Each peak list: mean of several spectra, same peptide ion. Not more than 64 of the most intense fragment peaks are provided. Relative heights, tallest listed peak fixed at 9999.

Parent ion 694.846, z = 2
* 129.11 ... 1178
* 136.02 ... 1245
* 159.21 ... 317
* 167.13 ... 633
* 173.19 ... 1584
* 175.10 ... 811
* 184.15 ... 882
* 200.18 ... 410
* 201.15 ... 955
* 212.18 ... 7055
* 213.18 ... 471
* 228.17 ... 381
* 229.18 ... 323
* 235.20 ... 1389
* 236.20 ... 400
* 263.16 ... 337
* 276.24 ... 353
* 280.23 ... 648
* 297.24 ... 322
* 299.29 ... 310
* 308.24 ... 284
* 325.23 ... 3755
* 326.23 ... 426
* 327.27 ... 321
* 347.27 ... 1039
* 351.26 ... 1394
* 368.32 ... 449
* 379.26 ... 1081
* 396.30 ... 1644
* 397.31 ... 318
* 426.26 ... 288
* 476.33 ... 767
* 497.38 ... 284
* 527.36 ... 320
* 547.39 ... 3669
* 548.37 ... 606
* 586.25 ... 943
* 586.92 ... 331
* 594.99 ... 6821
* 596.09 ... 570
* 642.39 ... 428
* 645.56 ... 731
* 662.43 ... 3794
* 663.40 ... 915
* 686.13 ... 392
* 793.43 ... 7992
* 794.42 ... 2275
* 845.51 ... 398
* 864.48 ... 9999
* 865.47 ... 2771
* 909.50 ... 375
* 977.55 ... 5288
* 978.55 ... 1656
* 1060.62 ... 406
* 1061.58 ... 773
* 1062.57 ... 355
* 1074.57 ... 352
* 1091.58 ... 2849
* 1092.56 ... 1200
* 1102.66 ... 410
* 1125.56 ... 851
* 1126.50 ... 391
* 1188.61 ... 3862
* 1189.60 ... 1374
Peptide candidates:
1. VTPNLAMDAEATR [high, 99%]
Elemental formula: C57H97N17O21S | Matched intensity: 67% | Bond coverage: 12 of 12
Matched peaks:
* 173.19 = a2
* 175.10 = y1
* 184.15 = b2-NH3
* 201.15 = b2
* 276.24 = y2
* 280.23 = b3-H2O
* 347.27 = y3
* 476.33 = y4
* 497.38 = a5
* 547.39 = y5
* 548.37 = y5 isotope
* 594.99 = y11++
* 645.56 = y12++
* 662.43 = y6
* 663.40 = y6 isotope
* 793.43 = y7
* 794.42 = y7 isotope
* 864.48 = y8
* 865.47 = y8 isotope
* 977.55 = y9
* 978.55 = y9 isotope
* 1074.57 = y10-NH3
* 1091.58 = y10
* 1092.56 = y10 isotope
* 1188.61 = y11
* 1189.60 = y11 isotope

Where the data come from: Sample from Zea mays. How were the ions fragmented? By HCD. MS2 resolution: low (0.5 m/z tolerance).